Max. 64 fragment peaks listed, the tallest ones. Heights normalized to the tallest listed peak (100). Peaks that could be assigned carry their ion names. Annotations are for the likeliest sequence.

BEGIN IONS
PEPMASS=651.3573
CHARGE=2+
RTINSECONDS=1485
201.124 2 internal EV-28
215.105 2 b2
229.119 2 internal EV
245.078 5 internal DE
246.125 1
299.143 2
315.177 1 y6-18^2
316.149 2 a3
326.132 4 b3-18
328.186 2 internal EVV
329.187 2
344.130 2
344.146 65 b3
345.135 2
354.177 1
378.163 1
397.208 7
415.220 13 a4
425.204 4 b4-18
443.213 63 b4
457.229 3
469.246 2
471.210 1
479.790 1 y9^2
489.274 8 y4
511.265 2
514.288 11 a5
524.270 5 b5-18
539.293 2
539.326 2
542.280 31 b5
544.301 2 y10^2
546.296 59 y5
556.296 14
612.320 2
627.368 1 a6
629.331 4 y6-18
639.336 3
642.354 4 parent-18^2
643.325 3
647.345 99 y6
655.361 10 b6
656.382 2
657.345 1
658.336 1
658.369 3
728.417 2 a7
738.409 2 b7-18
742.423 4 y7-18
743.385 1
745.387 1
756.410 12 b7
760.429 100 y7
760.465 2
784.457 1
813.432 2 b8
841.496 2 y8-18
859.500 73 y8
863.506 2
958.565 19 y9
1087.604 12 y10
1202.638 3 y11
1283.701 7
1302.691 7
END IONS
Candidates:
1. VDEVVITGSQVR 0.99
PTMs: none; Calculated monoisotopic mass: 1300.6987 Da; Protein's organism: Caulobacter vibrioides; Order not fixed by the main ion series: S9-R12

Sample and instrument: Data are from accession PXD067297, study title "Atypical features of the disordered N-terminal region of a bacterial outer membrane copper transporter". The sample was sourced from Caulobacter vibrioides NA1000. Experimental condition: strain: NA1000; medium: PYE. Protease: trypsin. For these measurements the instrument was timsTOF Pro.